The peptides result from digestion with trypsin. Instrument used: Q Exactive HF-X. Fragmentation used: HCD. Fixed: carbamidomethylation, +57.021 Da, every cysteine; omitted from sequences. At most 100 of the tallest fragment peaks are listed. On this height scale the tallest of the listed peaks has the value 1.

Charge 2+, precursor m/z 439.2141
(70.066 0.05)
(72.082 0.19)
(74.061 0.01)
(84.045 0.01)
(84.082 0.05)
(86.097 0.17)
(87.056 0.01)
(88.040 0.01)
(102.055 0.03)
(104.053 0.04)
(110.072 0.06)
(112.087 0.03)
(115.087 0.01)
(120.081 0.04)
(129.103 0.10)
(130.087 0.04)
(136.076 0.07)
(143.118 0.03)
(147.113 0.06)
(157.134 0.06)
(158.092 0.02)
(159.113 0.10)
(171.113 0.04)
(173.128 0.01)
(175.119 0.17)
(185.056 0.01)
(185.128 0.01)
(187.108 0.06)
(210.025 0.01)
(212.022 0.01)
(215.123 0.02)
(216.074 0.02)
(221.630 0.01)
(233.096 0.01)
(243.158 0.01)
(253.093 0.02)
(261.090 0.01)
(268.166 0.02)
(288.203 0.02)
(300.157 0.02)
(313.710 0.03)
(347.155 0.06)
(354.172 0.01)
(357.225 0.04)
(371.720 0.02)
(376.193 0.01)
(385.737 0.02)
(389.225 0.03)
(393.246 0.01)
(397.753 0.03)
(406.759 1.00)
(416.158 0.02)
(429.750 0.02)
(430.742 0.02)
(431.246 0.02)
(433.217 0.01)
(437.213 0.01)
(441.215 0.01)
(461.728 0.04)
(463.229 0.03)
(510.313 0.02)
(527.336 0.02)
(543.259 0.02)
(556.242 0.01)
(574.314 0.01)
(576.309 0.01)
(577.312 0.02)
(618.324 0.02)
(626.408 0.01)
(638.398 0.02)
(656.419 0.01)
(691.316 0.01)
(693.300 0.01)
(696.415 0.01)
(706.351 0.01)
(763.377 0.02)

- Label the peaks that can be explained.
  y1 +K (147.113) | y3 +YM (441.215) | y4 +D (556.242) | y5 +H (693.300) | y5++ (347.155) | b2 +AL (185.128) | b4 +HD (437.213) | y1-H2O (129.103) | y1-NH3 (130.087) | a2 (157.134) | immonium K-NH3 (84.082) | immonium L/I (86.097) | immonium D (88.040) | immonium M (104.053) | immonium H (110.072) | immonium Y (136.076)

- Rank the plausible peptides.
  ALHDYMK
Conf.: highly likely
Probable second peptide in the scan: IGEISGSGR (2+, m/z 438.23): b2 (171.113) | y1 (175.119) | b3 (300.157) | y4 (376.193) | y5 (463.229) | y6 (576.309)